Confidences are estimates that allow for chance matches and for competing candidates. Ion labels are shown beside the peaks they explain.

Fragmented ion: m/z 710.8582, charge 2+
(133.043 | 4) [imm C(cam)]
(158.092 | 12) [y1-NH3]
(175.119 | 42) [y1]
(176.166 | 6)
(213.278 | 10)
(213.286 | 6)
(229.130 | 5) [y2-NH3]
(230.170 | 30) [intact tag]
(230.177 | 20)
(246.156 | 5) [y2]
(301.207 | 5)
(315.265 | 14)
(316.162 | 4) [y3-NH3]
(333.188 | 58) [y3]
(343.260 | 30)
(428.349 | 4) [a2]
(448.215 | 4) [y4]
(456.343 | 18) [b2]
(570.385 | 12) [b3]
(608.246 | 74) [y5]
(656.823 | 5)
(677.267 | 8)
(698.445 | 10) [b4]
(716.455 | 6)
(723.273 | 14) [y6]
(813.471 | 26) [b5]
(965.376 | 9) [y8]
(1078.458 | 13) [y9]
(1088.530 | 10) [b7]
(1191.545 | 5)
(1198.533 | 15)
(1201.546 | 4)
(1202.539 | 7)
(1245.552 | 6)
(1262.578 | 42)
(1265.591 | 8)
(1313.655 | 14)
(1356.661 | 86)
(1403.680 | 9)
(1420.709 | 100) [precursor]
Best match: (tmt)-LINQN(deam)C(cam)DSAR, probability 99%
Mods: a TMT 6/10/11-plex tag on the N-terminus, deamidation on N5 and carbamidomethylation on C6 | Monoisotopic mass: 1419.6979 Da | Precursor error: +2.8 ppm | Intensity explained: 60% | Bonds covered: 9 of 9 | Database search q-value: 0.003 | From protein: Insulin growth factor-like family member 1 (IGFL1, Q6UW32) | Residues: 90-99 | Protein's organism: Homo sapiens

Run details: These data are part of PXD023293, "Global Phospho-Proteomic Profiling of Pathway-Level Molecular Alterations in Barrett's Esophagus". Sample species: Homo sapiens. The sample: material: esophageal biopsy; multiplexed: Barrett's esophagus, paired adjacent normal and non-Barrett's control biopsies. Proteins were proteolysed with trypsin. Instrument of acquisition: Q Exactive HF-X. These are deconvoluted peaks, so an ion of higher charge, the precursor included, can appear at its 1+ m/z.